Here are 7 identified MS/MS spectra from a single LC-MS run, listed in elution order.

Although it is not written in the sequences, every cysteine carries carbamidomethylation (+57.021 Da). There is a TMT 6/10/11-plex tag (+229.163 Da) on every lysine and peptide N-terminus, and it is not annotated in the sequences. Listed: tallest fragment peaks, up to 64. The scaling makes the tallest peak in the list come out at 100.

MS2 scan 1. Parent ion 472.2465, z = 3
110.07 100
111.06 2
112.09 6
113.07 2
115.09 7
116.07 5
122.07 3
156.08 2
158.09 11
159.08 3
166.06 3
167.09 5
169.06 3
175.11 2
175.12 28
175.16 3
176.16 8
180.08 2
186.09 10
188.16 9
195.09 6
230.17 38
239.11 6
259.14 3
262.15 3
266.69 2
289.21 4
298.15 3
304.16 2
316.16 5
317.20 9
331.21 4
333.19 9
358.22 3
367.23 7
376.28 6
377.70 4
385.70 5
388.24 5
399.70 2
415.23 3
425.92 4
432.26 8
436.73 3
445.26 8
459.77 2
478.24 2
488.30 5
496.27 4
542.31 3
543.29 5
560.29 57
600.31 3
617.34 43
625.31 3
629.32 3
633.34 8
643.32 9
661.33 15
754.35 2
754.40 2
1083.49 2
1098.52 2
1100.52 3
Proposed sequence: SAGDTHGQVGTR [99%]
What each peak is:
110.07 100 imm H
111.06 2 ?
112.09 6 imm R-NH3
113.07 2 ?
115.09 7 ?
116.07 5 ?
122.07 3 ?
156.08 2 ?
158.09 11 y1-NH3
159.08 3 int GT
166.06 3 ?
167.09 5 int HG-CO
169.06 3 ?
175.11 2 ?
175.12 28 y1
175.16 3 ?
176.16 8 ?
180.08 2 ?
186.09 10 int GQ
188.16 9 ?
195.09 6 int HG
230.17 38 whole tag
239.11 6 int TH
259.14 3 y2-NH3
262.15 3 ?
266.69 2 ?
289.21 4 a1
298.15 3 ?
304.16 2 ?
316.16 5 y3-NH3
317.20 9 b1
331.21 4 ?
333.19 9 y3
358.22 3 ?
367.23 7 ?
376.28 6 ?
377.70 4 y7++
385.70 5 ?
388.24 5 b2
399.70 2 b6++
415.23 3 y4-NH3
425.92 4 ?
432.26 8 y4
436.73 3 ?
445.26 8 b3
459.77 2 ?
478.24 2 ?
488.30 5 ?
496.27 4 ?
542.31 3 y5-H2O
543.29 5 y5-NH3
560.29 57 b4
600.31 3 y6-NH3
617.34 43 y6
625.31 3 ?
629.32 3 ?
633.34 8 a5
643.32 9 b5-H2O
661.33 15 b5
754.35 2 ?
754.40 2 ?
1083.49 2 ?
1098.52 2 y11
1100.52 3 ?

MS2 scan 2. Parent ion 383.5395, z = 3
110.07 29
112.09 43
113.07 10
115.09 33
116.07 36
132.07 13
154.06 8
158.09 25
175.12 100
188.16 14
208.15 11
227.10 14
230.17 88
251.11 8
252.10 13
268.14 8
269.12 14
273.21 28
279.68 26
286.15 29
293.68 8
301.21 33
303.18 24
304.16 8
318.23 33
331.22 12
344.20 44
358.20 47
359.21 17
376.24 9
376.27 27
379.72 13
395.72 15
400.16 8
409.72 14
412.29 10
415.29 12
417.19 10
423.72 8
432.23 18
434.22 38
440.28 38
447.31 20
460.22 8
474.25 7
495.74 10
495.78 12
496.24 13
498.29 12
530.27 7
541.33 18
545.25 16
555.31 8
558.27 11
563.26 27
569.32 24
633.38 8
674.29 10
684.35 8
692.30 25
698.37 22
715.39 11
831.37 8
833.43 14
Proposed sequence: AREEMQR [99%]
What each peak is:
110.07 29 ?
112.09 43 imm R-NH3
113.07 10 ?
115.09 33 ?
116.07 36 ?
132.07 13 ?
154.06 8 ?
158.09 25 y1-NH3
175.12 100 y1
188.16 14 ?
208.15 11 ?
227.10 14 ?
230.17 88 whole tag
251.11 8 ?
252.10 13 ?
268.14 8 ?
269.12 14 ?
273.21 28 a1
279.68 26 ?
286.15 29 y2-NH3
293.68 8 b3++
301.21 33 b1
303.18 24 y2
304.16 8 ?
318.23 33 ?
331.22 12 ?
344.20 44 ?
358.20 47 b4++
359.21 17 ?
376.24 9 ?
376.27 27 ?
379.72 13 ?
395.72 15 ?
400.16 8 ?
409.72 14 ?
412.29 10 ?
415.29 12 ?
417.19 10 y3-NH3
423.72 8 b5++
432.23 18 ?
434.22 38 y3
440.28 38 b2-NH3
447.31 20 ?
460.22 8 ?
474.25 7 ?
495.74 10 ?
495.78 12 ?
496.24 13 ?
498.29 12 ?
530.27 7 ?
541.33 18 ?
545.25 16 y4-H2O
555.31 8 ?
558.27 11 ?
563.26 27 y4
569.32 24 b3-NH3
633.38 8 ?
674.29 10 y5-H2O
684.35 8 ?
692.30 25 y5
698.37 22 b4-NH3
715.39 11 b4
831.37 8 y6-NH3
833.43 14 ?

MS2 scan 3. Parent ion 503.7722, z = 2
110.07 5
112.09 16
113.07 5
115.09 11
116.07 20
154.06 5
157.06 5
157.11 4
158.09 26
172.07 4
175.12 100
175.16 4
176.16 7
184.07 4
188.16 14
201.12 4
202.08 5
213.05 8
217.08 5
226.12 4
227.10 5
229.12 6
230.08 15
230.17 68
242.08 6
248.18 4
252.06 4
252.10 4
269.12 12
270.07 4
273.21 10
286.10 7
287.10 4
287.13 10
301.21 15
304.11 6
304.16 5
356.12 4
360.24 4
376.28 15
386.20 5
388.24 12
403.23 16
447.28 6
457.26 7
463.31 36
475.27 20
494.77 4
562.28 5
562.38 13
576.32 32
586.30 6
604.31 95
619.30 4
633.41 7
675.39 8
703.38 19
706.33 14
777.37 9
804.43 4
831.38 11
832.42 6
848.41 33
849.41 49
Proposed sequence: ASSEVER [99%]
What each peak is:
110.07 5 ?
112.09 16 imm R-NH3
113.07 5 ?
115.09 11 ?
116.07 20 ?
154.06 5 ?
157.06 5 ?
157.11 4 y1-H2O
158.09 26 y1-NH3
172.07 4 ?
175.12 100 y1
175.16 4 ?
176.16 7 ?
184.07 4 ?
188.16 14 ?
201.12 4 int EV-CO
202.08 5 ?
213.05 8 ?
217.08 5 int SE
226.12 4 ?
227.10 5 ?
229.12 6 int EV
230.08 15 ?
230.17 68 whole tag
242.08 6 ?
248.18 4 ?
252.06 4 ?
252.10 4 ?
269.12 12 ?
270.07 4 ?
273.21 10 a1
286.10 7 int SSE-H2O
287.10 4 ?
287.13 10 y2-NH3
301.21 15 b1
304.11 6 int SSE
304.16 5 y2
356.12 4 ?
360.24 4 a2
376.28 15 ?
386.20 5 y3-NH3
388.24 12 b2
403.23 16 y3
447.28 6 a3
457.26 7 b3-H2O
463.31 36 ?
475.27 20 b3
494.77 4 parent-H2O++
562.28 5 ?
562.38 13 ?
576.32 32 a4
586.30 6 b4-H2O
604.31 95 b4
619.30 4 y5
633.41 7 ?
675.39 8 a5
703.38 19 b5
706.33 14 y6
777.37 9 ?
804.43 4 a6
831.38 11 ?
832.42 6 b6
848.41 33 ?
849.41 49 ?

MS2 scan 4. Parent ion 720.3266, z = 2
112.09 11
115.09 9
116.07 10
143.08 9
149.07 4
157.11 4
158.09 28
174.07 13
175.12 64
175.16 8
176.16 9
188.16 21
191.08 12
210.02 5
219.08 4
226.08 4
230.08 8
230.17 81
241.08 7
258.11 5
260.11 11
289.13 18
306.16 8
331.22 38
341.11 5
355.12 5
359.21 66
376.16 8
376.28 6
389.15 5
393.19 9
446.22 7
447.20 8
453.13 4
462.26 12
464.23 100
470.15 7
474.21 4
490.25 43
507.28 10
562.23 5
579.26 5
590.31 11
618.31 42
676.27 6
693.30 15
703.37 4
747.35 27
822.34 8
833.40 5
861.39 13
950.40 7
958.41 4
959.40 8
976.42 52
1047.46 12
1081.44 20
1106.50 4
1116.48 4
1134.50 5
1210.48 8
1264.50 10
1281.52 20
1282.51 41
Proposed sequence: EMQENDASMR [99%]
What each peak is:
112.09 11 imm R-NH3
115.09 9 ?
116.07 10 ?
143.08 9 ?
149.07 4 ?
157.11 4 y1-H2O
158.09 28 y1-NH3
174.07 13 ?
175.12 64 y1
175.16 8 ?
176.16 9 ?
188.16 21 ?
191.08 12 int SM-CO
210.02 5 ?
219.08 4 int SM
226.08 4 ?
230.08 8 int ND
230.17 81 whole tag
241.08 7 ?
258.11 5 int QE
260.11 11 int MQ
289.13 18 y2-NH3
306.16 8 y2
331.22 38 a1
341.11 5 ?
355.12 5 ?
359.21 66 b1
376.16 8 y3-NH3
376.28 6 ?
389.15 5 int MQE
393.19 9 y3
446.22 7 y4-H2O
447.20 8 y4-NH3
453.13 4 ?
462.26 12 a2
464.23 100 y4
470.15 7 ?
474.21 4 ?
490.25 43 b2
507.28 10 ?
562.23 5 y5-NH3
579.26 5 y5
590.31 11 a3
618.31 42 b3
676.27 6 y6-NH3
693.30 15 y6
703.37 4 ?
747.35 27 b4
822.34 8 y7
833.40 5 a5
861.39 13 b5
950.40 7 y8
958.41 4 b6-H2O
959.40 8 b6-NH3
976.42 52 b6
1047.46 12 b7
1081.44 20 y9
1106.50 4 a8
1116.48 4 b8-H2O
1134.50 5 b8
1210.48 8 ?
1264.50 10 ?
1281.52 20 ?
1282.51 41 ?

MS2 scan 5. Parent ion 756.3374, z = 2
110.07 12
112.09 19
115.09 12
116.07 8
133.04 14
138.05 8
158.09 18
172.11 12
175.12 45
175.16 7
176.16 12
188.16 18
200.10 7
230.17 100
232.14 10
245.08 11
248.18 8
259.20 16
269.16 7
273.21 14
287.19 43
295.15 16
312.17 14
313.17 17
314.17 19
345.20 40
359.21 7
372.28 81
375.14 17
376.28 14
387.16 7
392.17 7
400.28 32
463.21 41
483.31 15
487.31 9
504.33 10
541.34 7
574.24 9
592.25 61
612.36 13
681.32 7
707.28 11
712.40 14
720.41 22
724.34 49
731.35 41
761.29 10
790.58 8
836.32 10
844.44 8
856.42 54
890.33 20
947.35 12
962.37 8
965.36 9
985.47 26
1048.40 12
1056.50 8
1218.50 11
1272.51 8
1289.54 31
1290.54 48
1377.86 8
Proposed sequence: GIM[+15.9949]EEDEACGR [99%]
What each peak is:
110.07 12 ?
112.09 19 imm R-NH3
115.09 12 ?
116.07 8 ?
133.04 14 imm C(cam)
138.05 8 ?
158.09 18 y1-NH3
172.11 12 ?
175.12 45 y1
175.16 7 ?
176.16 12 ?
188.16 18 ?
200.10 7 ?
230.17 100 whole tag
232.14 10 y2
245.08 11 ?
248.18 8 ?
259.20 16 a1
269.16 7 ?
273.21 14 ?
287.19 43 b1
295.15 16 ?
312.17 14 ?
313.17 17 ?
314.17 19 ?
345.20 40 ?
359.21 7 ?
372.28 81 a2
375.14 17 y3-NH3
376.28 14 ?
387.16 7 ?
392.17 7 y3
400.28 32 b2
463.21 41 y4
483.31 15 b3-CH4SO
487.31 9 ?
504.33 10 ?
541.34 7 ?
574.24 9 y5-H2O
592.25 61 y5
612.36 13 b4-CH4SO
681.32 7 ?
707.28 11 y6
712.40 14 ?
720.41 22 ?
724.34 49 parent-CH4SO++
731.35 41 ?
761.29 10 ?
790.58 8 ?
836.32 10 y7
844.44 8 ?
856.42 54 b6-CH4SO
890.33 20 ?
947.35 12 y8-H2O
962.37 8 ?
965.36 9 y8
985.47 26 b7-CH4SO
1048.40 12 y9-CH4SO
1056.50 8 b8-CH4SO
1218.50 11 ?
1272.51 8 ?
1289.54 31 ?
1290.54 48 ?
1377.86 8 ?

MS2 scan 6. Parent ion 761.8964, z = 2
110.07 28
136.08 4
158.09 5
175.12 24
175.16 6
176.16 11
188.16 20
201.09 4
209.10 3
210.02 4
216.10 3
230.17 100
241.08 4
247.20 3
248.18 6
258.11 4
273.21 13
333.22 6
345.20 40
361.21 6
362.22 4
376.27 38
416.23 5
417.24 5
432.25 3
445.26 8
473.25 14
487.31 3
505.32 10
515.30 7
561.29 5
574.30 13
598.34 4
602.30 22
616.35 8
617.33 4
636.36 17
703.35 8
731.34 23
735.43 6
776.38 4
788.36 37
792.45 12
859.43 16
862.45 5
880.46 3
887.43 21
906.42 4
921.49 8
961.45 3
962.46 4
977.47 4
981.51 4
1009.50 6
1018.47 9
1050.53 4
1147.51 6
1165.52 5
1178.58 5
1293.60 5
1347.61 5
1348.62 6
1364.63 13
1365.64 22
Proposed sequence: DQEEGVMEK [99%]
What each peak is:
110.07 28 ?
136.08 4 ?
158.09 5 ?
175.12 24 ?
175.16 6 ?
176.16 11 ?
188.16 20 ?
201.09 4 ?
209.10 3 ?
210.02 4 ?
216.10 3 ?
230.17 100 whole tag
241.08 4 ?
247.20 3 ?
248.18 6 ?
258.11 4 int QE
273.21 13 ?
333.22 6 ?
345.20 40 b1
361.21 6 ?
362.22 4 ?
376.27 38 y1
416.23 5 ?
417.24 5 ?
432.25 3 ?
445.26 8 a2
473.25 14 b2
487.31 3 y2-H2O
505.32 10 y2
515.30 7 ?
561.29 5 ?
574.30 13 a3
598.34 4 ?
602.30 22 b3
616.35 8 ?
617.33 4 ?
636.36 17 y3
703.35 8 a4
731.34 23 b4
735.43 6 y4
776.38 4 ?
788.36 37 b5
792.45 12 y5
859.43 16 a6
862.45 5 ?
880.46 3 ?
887.43 21 b6
906.42 4 ?
921.49 8 y6
961.45 3 ?
962.46 4 ?
977.47 4 ?
981.51 4 ?
1009.50 6 ?
1018.47 9 b7
1050.53 4 y7
1147.51 6 b8
1165.52 5 ?
1178.58 5 y8
1293.60 5 ?
1347.61 5 ?
1348.62 6 ?
1364.63 13 ?
1365.64 22 ?

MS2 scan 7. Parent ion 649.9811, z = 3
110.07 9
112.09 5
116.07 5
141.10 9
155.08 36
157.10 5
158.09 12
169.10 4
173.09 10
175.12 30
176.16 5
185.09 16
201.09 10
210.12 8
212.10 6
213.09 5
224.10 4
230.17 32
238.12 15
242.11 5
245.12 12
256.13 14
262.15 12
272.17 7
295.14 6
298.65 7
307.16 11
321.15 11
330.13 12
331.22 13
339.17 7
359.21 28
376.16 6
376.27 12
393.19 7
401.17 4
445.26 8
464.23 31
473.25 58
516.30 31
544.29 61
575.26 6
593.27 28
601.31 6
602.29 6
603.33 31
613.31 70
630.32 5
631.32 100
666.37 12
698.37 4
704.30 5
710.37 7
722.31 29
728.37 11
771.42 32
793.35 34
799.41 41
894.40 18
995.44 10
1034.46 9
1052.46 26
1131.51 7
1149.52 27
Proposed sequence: ENASPAPGTTAEEAMSR [99%]
What each peak is:
110.07 9 ?
112.09 5 imm R-NH3
116.07 5 ?
141.10 9 int PA-CO
155.08 36 int PG
157.10 5 int SP-CO
158.09 12 y1-NH3
169.10 4 int PA
173.09 10 int TA
175.12 30 y1
176.16 5 ?
185.09 16 int SP
201.09 10 int AE
210.12 8 ?
212.10 6 ?
213.09 5 ?
224.10 4 y4-NH3++
230.17 32 whole tag
238.12 15 int ASP-H2O
242.11 5 ?
245.12 12 y2-NH3
256.13 14 int ASP
262.15 12 y2
272.17 7 ?
295.14 6 ?
298.65 7 ?
307.16 11 ?
321.15 11 ?
330.13 12 int AEE
331.22 13 a1
339.17 7 ?
359.21 28 b1
376.16 6 y3-NH3
376.27 12 ?
393.19 7 y3
401.17 4 int AEEA
445.26 8 a2
464.23 31 y4
473.25 58 b2
516.30 31 a3
544.29 61 b3
575.26 6 y11++
593.27 28 y5
601.31 6 ?
602.29 6 ?
603.33 31 a4
613.31 70 b4-H2O
630.32 5 ?
631.32 100 b4
666.37 12 ?
698.37 4 ?
704.30 5 y6-H2O
710.37 7 b5-H2O
722.31 29 y6
728.37 11 b5
771.42 32 a6
793.35 34 y7
799.41 41 b6
894.40 18 y8
995.44 10 y9
1034.46 9 y10-H2O
1052.46 26 y10
1131.51 7 y11-H2O
1149.52 27 y11

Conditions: The material is from Homo sapiens. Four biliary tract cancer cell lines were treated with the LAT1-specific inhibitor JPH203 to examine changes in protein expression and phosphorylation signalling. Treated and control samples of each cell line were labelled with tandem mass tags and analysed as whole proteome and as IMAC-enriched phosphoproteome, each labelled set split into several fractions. Experimental condition: strain: KKU-213; material: biliary tract cancer cells; extract: whole proteome. The peptides result from digestion with trypsin. Source instrument: Q Exactive.